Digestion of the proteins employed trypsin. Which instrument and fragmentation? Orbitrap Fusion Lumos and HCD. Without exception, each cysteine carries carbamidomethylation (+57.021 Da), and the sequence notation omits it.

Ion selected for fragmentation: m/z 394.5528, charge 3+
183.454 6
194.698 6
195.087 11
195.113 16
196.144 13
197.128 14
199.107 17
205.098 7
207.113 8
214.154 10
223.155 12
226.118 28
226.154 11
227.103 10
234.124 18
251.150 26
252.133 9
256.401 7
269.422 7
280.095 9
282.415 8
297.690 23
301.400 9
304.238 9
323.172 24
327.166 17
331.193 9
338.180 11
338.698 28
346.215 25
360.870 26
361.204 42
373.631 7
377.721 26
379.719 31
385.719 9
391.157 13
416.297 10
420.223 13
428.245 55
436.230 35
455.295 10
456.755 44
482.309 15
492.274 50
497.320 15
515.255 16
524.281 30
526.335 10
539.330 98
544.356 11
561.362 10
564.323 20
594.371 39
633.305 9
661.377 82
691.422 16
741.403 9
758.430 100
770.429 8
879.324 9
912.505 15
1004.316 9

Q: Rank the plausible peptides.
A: TPAGPPPKNFR (0.99)

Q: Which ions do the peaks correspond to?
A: b2 199.107, PAG internal 226.118, b3-H2O 252.133, PAGP internal 323.172, b4 327.166, y5^2+ 331.193, y10^3+ 360.870, y6^2+ 379.719, PAGPP internal 420.223, y7^2+ 428.245, y3 436.230, y8^2+ 456.755, y9^2+ 492.274, y4 564.323, y5 661.377, y6-NH3 741.403, y6 758.430, y8 912.505